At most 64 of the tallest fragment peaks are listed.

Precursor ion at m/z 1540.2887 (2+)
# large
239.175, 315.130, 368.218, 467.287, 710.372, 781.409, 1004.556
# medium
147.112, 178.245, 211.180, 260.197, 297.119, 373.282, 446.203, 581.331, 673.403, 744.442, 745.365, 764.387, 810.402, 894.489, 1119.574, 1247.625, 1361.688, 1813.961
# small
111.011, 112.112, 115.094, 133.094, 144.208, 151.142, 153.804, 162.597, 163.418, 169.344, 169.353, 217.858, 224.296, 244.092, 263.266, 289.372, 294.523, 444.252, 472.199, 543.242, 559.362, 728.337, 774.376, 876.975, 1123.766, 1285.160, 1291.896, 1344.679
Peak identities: {"y1": 147.112, "y2": 260.197, "y3": 373.282, "y4": 559.362, "y5": 673.403, "y6": 744.442, "y8": 1004.556, "y9": 1119.574, "y11": 1361.688, "y15": 1813.961, "b2": 239.175, "b3": 368.218, "b4": 467.287, "b5": 581.331, "b6": 710.372, "b7": 781.409, "b8": 894.489, "b7-NH3": 764.387, "a2": 211.180, "internal NE": 244.092, "internal NEA-H2O": 297.119, "internal NEA": 315.130, "internal PYAN": 446.203, "internal PYANWI": 745.365}
Likeliest peptide: (+26.02)-VLEVNEALEDQPELINQDPYANWILK (very likely)
Monoisotopic mass: 3078.5550 Da | Share of listed intensity explained: 78% | Protein match: Glycine cleavage system H protein (gcvH, A0A0H5B6Z5) | Protein's organism: Prevotella intermedia

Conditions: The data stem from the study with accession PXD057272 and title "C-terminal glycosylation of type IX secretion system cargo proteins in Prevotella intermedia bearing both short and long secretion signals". Material from Prevotella intermedia ATCC 25611 = DSM 20706 was analysed. Sample details: strain: ATCC 25611; medium: brain-heart infusion and tryptic soy broth with hemin, vitamin K and cysteine; time: 24 h growth. The proteins underwent trypsin digestion. Run on Orbitrap Fusion Lumos.